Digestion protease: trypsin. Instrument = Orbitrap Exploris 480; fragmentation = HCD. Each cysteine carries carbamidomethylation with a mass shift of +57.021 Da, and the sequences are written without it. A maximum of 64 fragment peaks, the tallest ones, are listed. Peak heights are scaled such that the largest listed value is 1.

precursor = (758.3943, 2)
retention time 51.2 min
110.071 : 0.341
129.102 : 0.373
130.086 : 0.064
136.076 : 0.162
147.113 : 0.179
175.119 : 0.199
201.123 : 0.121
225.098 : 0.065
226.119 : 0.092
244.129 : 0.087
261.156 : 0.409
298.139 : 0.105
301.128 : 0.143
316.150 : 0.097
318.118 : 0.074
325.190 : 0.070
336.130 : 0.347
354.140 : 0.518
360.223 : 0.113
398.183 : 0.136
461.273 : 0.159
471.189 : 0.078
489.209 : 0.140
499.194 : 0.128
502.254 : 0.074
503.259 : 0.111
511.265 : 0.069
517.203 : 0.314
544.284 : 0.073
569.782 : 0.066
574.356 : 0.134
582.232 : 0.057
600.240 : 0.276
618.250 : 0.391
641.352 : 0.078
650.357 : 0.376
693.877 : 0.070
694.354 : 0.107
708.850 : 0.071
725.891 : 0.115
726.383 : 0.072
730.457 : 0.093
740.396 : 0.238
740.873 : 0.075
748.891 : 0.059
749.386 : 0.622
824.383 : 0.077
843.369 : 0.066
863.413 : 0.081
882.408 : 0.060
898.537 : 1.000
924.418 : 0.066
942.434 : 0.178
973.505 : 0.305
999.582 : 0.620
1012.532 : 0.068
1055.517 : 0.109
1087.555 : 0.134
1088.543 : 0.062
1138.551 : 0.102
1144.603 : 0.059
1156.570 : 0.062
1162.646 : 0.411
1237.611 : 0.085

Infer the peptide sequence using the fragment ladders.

For the precursor at m/z 758.3943 in charge state 2+, the neutral mass is 1514.774 Da.

From the C-terminus, the y series, with water plus one proton (19.018) as its origin:
y1 147.113: +128.095 = K
y2 261.156: +114.043 = N
y3 360.223: +99.067 = V
y4 461.273: +101.050 = T
y5 574.356: +113.083 = L/I
y(n) 730.457: +156.101 = possibly R, or G + V
y(n) 898.537: +168.080 = possibly A + P
y(n) 999.582: +101.045 = T
y(n) 1162.646: +163.064 = Y
Whole peptide (MH+) minus the last y ion: 353.14 = an unassigned stretch

b series, read from the N-terminus, starting from a proton (1.007):
b(n) 354.140: +353.133 = an unassigned stretch
b(n) 517.203: +163.063 = Y
b(n) 618.250: +101.047 = T
b(n) 843.369: +225.119 = possibly P + Q
b(n) 942.434: +99.065 = V
b(n) 1055.517: +113.083 = L/I
b(n) 1156.570: +101.053 = T
Subtracting water and the last b ion from MH+: 341.20 = an unassigned stretch

Joining the ladders at b 843.369 and y 730.457: 57.04 = G

The steps fix {353.133}YT{168.080}GVLTVNK, where a mass stands for residues that they leave open. Mass does not tell L from I, so L stands for either.

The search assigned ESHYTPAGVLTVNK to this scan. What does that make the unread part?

ESH accounts for the 353.133 gap (calc. 353.134).
PA accounts for the 168.080 gap (calc. 168.090).
Its calculated mass is 1514.773 Da, and the precursor gives 1514.774.

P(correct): 99%
Explained peaks: {"y9": 898.537, "precursor-H2O(2+)": 749.386, "y10": 999.582, "b3": 354.140, "y11": 1162.646, "y2": 261.156, "b5": 618.250, "y12(2+)": 650.357, "y1-H2O": 129.102, "b3-H2O": 336.130, "imm H": 110.071, "b4": 517.203, "b5-H2O": 600.240, "y1": 147.113, "b9": 942.434, "imm Y": 136.076, "y4": 461.273, "internal-HY": 301.128, "a4": 489.209, "y5": 574.356, "b4-H2O": 499.194, "internal-TV": 201.123, "y3": 360.223, "b10": 1055.517, "b11-H2O": 1138.551, "y7": 730.457, "internal-PAG": 226.119, "y2-NH3": 244.129, "b12-H2O": 1237.611, "y12-H2O(2+)": 641.352, "y13(2+)": 693.877, "internal-PAGV": 325.190, "b8": 843.369, "b11-H2O(2+)": 569.782, "b9-H2O": 924.418, "internal-SH": 225.098, "y1-NH3": 130.086, "b11": 1156.570}